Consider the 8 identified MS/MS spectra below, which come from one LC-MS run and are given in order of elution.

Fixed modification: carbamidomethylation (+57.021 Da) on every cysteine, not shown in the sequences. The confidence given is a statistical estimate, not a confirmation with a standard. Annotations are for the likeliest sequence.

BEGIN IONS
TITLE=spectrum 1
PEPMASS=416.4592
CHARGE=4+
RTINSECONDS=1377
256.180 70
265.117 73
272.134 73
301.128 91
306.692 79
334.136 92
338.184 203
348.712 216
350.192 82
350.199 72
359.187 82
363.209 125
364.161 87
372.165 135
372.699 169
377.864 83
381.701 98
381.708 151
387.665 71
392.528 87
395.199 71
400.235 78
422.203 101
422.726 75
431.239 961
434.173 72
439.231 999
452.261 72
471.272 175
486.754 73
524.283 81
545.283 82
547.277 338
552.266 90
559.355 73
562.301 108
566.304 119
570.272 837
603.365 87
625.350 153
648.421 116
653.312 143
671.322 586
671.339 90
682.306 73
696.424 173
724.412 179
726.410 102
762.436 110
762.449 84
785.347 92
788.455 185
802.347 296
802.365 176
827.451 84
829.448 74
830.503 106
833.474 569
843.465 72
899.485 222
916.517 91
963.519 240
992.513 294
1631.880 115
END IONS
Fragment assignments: 338.184 -> y(2) +YR, 439.231 -> y(3) +T, 570.272 -> y(4) +M, 671.322 -> y(5) +T, 802.365 -> y(6) +M, 471.272 -> b(4), 625.350 -> b(6) +PG, 724.412 -> b(7) +V, 431.239 -> b(8)^2 +H, 992.513 -> b(9) +M, 422.203 -> y(3)-NH3, 552.266 -> y(4)-H2O, 653.312 -> y(5)-H2O, 843.465 -> b(8)-H2O, 422.726 -> b(8)-NH3^2, 272.134 -> internal DR, 400.235 -> internal DRK
Rank 1: ADRKPGVHMTMTYR, high
Measured neutral mass: 1661.808 Da; Residues whose order the peaks leave open: A1-K4, P5-G6, Y13-R14

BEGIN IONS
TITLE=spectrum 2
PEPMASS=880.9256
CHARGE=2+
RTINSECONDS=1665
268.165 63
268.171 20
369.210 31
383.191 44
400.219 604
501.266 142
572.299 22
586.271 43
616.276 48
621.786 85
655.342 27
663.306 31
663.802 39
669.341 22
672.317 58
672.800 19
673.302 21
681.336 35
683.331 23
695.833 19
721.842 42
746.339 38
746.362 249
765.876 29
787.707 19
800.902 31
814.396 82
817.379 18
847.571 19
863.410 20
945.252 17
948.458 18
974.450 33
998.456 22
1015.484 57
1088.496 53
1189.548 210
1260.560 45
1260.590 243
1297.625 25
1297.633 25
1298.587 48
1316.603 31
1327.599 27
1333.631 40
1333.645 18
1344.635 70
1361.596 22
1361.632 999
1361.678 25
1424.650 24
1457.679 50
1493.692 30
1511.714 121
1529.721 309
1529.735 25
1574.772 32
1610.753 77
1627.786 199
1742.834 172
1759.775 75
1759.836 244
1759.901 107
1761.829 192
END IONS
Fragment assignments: 400.219 -> y(4), 501.266 -> y(5) +T, 572.299 -> y(6) +A, 1015.484 -> y(10), 746.362 -> b(7), 974.450 -> b(9) +PM, 1088.496 -> b(10) +N, 1189.548 -> b(11) +T, 1260.590 -> b(12) +A, 1361.632 -> b(13) +T, 1529.721 -> b(15) +PA, 383.191 -> y(4)-NH3, 655.342 -> y(7)-H2O, 998.456 -> y(10)-NH3, 586.271 -> b(11)-H2O^2, 621.786 -> b(12)-H2O^2, 1297.633 -> b(13)-CH4SO, 672.317 -> b(13)-H2O^2, 672.800 -> b(13)-NH3^2, 1511.714 -> b(15)-H2O, 1333.631 -> a(13), 268.165 -> internal PAV, 616.276 -> internal PMNTAT, 673.302 -> b(13)-NH3^2+i
Rank 1: RGTVM(ox)NAPMNTATPAVN, fairly high
Protein match: DUF4890 domain-containing protein (D1632_04340, A0A3M7LFU1); Measured neutral mass: 1759.837 Da; Residues whose order the peaks leave open: R1-A7, P8-M9, P14-A15, V16-N17

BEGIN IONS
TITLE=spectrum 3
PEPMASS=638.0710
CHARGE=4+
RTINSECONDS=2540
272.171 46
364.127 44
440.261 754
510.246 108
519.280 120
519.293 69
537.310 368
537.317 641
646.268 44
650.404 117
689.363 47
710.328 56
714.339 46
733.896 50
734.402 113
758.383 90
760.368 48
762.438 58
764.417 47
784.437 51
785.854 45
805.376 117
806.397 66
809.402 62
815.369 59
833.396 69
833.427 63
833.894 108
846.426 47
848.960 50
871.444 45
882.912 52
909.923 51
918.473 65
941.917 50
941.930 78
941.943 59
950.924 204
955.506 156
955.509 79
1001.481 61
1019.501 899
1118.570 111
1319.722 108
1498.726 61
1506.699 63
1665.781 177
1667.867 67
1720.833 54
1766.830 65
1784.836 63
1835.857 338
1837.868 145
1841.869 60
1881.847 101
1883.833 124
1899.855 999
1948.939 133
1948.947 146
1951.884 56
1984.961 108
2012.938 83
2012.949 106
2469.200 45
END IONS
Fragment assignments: 272.171 -> y(2) +PR, 440.261 -> y(4) +PA, 537.317 -> y(5) +P, 650.404 -> y(6) +I, 784.437 -> y(14)^2, 848.960 -> y(15)^2 +E, 785.854 -> b(13)^2, 1784.836 -> b(15) +LT, 1899.855 -> b(16) +D, 2012.938 -> b(17) +I, 364.127 -> b(3)-H2O, 1506.699 -> b(13)-CH4SO, 1665.781 -> b(14)-H2O, 833.396 -> b(14)-H2O^2, 833.894 -> b(14)-NH3^2, 1720.833 -> b(15)-CH4SO, 1766.830 -> b(15)-H2O, 1835.857 -> b(16)-CH4SO, 1881.847 -> b(16)-H2O, 941.917 -> b(16)-NH3^2, 1948.947 -> b(17)-CH4SO, 1984.961 -> a(17)
Rank 1: SM(ox)FNDNKEIGRFDLTDIPPAPR, fairly high
Protein match: Chaperone protein DnaK (dnaK, A0A3M7LBM4); Measured neutral mass: 2548.255 Da; Residues whose order the peaks leave open: S1-K7, I9-D13, L14-T15, P19-A20, P21-R22

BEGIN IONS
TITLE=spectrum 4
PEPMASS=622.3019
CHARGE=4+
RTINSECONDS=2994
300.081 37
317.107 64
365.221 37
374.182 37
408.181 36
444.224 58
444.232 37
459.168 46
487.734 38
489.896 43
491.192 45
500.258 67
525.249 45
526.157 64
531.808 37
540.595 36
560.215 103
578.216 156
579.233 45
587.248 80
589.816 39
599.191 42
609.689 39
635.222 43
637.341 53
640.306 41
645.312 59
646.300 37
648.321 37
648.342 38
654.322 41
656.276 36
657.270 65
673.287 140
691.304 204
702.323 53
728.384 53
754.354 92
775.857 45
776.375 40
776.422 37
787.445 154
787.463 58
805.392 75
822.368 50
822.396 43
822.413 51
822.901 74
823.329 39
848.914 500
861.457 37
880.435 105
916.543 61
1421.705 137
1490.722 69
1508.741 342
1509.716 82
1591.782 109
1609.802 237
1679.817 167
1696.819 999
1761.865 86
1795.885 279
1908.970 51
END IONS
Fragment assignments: 365.221 -> y(3) +AFK, 787.445 -> y(7), 531.808 -> y(9)^2 +FK, 1421.705 -> y(12) +DED, 1508.741 -> y(13) +S, 805.392 -> y(14)^2 +T, 1696.819 -> y(15) +S, 848.914 -> y(15)^2, 1795.885 -> y(16) +V, 1908.970 -> y(17) +I, 491.192 -> b(4), 578.216 -> b(5) +S, 691.304 -> b(6) +I, 1490.722 -> y(13)-H2O, 1591.782 -> y(14)-H2O, 560.215 -> b(5)-H2O, 673.287 -> b(6)-H2O, 317.107 -> internal NDS
Rank 1: NFNDSIVSTSDEDFKTLAHAFK, fairly high
Protein match: DUF4919 domain-containing protein (D1632_02610, A0A3M7LFJ0); Measured neutral mass: 2485.178 Da; Residues whose order the peaks leave open: N1-D4, D11-D13, F14-K15, T16-H19, A20-K22

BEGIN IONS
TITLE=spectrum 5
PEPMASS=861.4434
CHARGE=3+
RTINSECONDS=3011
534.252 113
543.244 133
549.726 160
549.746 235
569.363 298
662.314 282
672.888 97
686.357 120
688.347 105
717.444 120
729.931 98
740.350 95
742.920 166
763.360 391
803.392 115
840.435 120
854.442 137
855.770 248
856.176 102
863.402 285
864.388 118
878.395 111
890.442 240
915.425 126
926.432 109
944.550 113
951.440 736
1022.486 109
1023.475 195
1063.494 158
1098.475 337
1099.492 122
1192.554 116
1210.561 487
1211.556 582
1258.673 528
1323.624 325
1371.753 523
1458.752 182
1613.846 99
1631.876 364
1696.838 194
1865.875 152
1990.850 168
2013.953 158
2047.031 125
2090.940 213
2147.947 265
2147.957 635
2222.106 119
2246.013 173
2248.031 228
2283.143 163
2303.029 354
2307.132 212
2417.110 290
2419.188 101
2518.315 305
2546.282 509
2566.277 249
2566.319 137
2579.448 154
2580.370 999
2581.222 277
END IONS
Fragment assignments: 534.252 -> y(5), 662.314 -> y(6) +Q, 763.360 -> y(7) +T, 951.440 -> y(9) +ST, 1098.475 -> y(10) +M(ox), 549.746 -> y(10)^2, 1211.556 -> y(11) +L, 2013.953 -> y(18), 569.363 -> b(5), 944.550 -> b(8) +FLD, 1258.673 -> b(11) +EAN, 1371.753 -> b(12) +I, 742.920 -> b(13)^2 +L, 1631.876 -> b(14) +M(ox), 1613.846 -> b(14)-H2O, 2419.188 -> b(22)-NH3, 855.770 -> precursor-NH3^3
Rank 1: IKDVIFLDEANILM(ox)STTQDGSQK, fairly high
Protein match: TlpA family protein disulfide reductase (D1632_04710, A0A3M7LEG8); Measured neutral mass: 2581.308 Da; Residues whose order the peaks leave open: I1-I5, F6-D8, E9-N11, S15-T16, D19-K23

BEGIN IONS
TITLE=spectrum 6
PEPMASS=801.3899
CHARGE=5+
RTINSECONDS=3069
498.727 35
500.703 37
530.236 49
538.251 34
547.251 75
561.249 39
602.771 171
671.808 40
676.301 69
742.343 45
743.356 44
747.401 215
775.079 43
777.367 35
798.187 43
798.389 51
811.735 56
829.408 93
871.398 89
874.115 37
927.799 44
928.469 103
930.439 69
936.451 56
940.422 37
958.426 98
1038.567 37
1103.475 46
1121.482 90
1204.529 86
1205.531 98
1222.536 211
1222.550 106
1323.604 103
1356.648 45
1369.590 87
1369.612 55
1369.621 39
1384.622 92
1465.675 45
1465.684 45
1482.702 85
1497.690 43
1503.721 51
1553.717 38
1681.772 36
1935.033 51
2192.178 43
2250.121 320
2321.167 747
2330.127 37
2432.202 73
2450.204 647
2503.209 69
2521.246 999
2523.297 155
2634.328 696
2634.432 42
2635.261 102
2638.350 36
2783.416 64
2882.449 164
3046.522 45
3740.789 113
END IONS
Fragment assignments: 747.401 -> y(6), 1038.567 -> y(8) +YK, 1935.033 -> y(15), 2250.121 -> y(18) +GEE, 2321.167 -> y(19) +A, 2450.204 -> y(20) +E, 2521.246 -> y(21) +A, 2634.328 -> y(22) +L, 927.799 -> y(23)^3 +F, 2882.449 -> y(24) +T, 3740.789 -> y(31), 742.343 -> b(6), 871.398 -> b(7) +E, 958.426 -> b(8) +S, 1121.482 -> b(9) +Y, 561.249 -> b(9)^2, 1222.536 -> b(10) +T, 1369.612 -> b(11) +F, 1482.702 -> b(12) +L, 1553.717 -> b(13) +A, 777.367 -> b(13)^2, 1103.475 -> b(19)^2, 2432.202 -> y(20)-H2O, 2503.209 -> y(21)-H2O, 940.422 -> b(8)-H2O, 1204.529 -> b(10)-H2O, 1205.531 -> b(10)-NH3, 602.771 -> b(10)-H2O^2, 676.301 -> b(11)-H2O^2, 1465.675 -> b(12)-NH3, 930.439 -> a(8)
Rank 1: YVDLHNESYTFLAEAGEEHDRFEIVYKPELFNK, fairly high
Protein match: T9SS C-terminal target domain-containing protein (D1632_04965, A0A3M7LFJ5); Measured neutral mass: 4001.913 Da; Residues whose order the peaks leave open: Y1-V2, D3-N6, G16-E18, D20-V25, Y26-K27, P28-K33

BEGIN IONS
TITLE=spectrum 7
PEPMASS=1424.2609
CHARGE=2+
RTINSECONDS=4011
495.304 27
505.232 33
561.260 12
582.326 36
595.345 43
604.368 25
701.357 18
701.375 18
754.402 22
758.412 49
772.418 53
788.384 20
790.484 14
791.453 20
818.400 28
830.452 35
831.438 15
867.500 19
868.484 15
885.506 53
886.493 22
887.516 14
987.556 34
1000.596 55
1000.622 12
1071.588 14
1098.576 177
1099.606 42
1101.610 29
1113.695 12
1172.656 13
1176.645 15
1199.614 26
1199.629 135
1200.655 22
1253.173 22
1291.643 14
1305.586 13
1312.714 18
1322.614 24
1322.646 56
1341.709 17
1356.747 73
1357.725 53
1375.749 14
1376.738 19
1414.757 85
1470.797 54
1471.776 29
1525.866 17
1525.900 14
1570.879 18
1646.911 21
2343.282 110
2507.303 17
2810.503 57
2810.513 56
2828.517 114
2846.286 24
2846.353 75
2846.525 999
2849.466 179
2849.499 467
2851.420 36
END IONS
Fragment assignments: 604.368 -> y(6), 1000.596 -> y(10), 1113.695 -> y(11) +I, 1525.900 -> y(15), 2343.282 -> y(23), 505.232 -> b(4), 701.357 -> b(6) +PV, 788.384 -> b(7) +S, 1322.614 -> b(12), 1341.709 -> y(26)-H2O^2, 1305.586 -> b(12)-NH3
Rank 1: FEEVPVSNYTGVPDISIPIVSLSSGLK, fairly high
Protein match: RHS repeat protein (D1632_08815, A0A3M7LCD3); Measured neutral mass: 2846.507 Da; Residues whose order the peaks leave open: F1-V4, P5-V6, N8-V12, P13-S16, P18-S21, L22-K27
Likely also present: GATLIGSTALTTSTVTGLTPATAYTFTVK (2+), giving 595.345 -> y(5), 758.412 -> y(6), 772.418 -> b(9), 885.506 -> b(10), 1199.629 -> y(11), 1312.714 -> y(12), 1470.797 -> y(14)

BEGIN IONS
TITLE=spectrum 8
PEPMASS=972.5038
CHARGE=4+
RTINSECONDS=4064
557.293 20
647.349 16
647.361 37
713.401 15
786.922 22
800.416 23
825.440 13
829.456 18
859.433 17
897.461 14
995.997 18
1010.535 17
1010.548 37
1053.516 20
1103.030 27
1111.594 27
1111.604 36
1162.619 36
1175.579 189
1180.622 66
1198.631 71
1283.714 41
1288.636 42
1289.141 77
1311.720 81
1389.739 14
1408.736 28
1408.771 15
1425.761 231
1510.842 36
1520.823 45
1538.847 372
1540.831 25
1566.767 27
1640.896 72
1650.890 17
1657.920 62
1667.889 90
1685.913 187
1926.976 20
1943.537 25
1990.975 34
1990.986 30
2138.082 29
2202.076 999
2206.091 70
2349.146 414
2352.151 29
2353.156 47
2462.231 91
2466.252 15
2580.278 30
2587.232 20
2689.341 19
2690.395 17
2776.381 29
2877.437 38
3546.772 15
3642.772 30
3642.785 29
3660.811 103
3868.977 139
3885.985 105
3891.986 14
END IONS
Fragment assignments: 1990.975 -> y(17), 995.997 -> y(17)^2, 2202.076 -> y(19) +PN, 2349.146 -> y(20) +F, 2462.231 -> y(21) +L, 1288.636 -> y(22)^2 +N, 859.433 -> y(22)^3, 2689.341 -> y(23) +I, 2776.381 -> y(24) +S, 2877.437 -> y(25) +T, 3546.772 -> y(31), 3660.811 -> y(32) +N, 557.293 -> b(5), 800.416 -> b(7) +KD, 897.461 -> b(8) +P, 1010.548 -> b(9) +I, 1111.604 -> b(10) +T, 1198.631 -> b(11) +S, 1311.720 -> b(12) +I, 1425.761 -> b(13) +N, 1538.847 -> b(14) +L, 1685.913 -> b(15) +F, 1926.976 -> y(17)-CH4SO, 2138.082 -> y(19)-CH4SO, 3642.785 -> y(32)-H2O, 1180.622 -> b(11)-H2O, 647.361 -> b(12)-H2O^2, 1408.736 -> b(13)-NH3, 1520.823 -> b(14)-H2O, 1667.889 -> b(15)-H2O, 1283.714 -> a(12), 1510.842 -> a(14), 1657.920 -> a(15), 1289.141 -> y(22)^2+i
Rank 1: LINDTKDPITSINLFPNPVIDILHVTNM(ox)TSEDYK, fairly high
Protein match: T9SS C-terminal target domain-containing protein (D1632_11050, A0A3M7LD22); Measured neutral mass: 3885.986 Da; Residues whose order the peaks leave open: D4-T5, K6-D7, P16-N17, P18-K34

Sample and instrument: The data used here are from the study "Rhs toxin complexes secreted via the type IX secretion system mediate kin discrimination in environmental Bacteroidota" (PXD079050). The analysed material came from Chryseobacterium nematophagum. Sample details: material: culture supernatant (secreted proteins); genotype: wild type; time: overnight culture; extract: TCA precipitation. enzyme=trypsin. Recorded on timsTOF HT.